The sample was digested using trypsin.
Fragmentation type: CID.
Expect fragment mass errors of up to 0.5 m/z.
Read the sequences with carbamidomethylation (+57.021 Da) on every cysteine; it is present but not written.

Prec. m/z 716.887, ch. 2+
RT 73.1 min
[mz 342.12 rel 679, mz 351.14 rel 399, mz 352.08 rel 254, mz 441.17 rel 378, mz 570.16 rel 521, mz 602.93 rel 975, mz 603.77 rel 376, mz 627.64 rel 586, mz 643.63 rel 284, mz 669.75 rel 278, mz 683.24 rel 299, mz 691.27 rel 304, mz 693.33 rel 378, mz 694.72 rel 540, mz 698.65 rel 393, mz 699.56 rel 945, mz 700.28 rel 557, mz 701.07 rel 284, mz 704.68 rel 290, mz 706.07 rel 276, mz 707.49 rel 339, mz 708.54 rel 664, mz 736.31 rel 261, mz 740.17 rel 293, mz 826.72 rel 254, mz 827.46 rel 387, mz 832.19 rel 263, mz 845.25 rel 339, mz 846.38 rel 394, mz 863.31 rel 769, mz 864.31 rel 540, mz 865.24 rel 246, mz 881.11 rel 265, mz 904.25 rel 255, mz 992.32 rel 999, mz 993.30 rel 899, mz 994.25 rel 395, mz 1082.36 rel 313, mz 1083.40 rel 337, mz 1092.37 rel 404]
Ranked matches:
* DILVEGLNEVGFK | 0.99
Elemental formula: C65H105N15O21; Calculated monoisotopic mass: 1431.7609 Da; Explained intensity: 37%; Bonds covered: 6 of 12; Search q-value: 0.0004; Precursor neutral mass: 1431.759 Da
Fragment matches: 351.14 is y3; 693.33 is y6; 863.31 is y8; 992.32 is y9; 602.93 is y11++; 342.12 is b3; 441.17 is b4; 570.16 is b5; 740.17 is b7; 1082.36 is b10; 707.49 is prec-H2O++; 864.31 is y8 isotope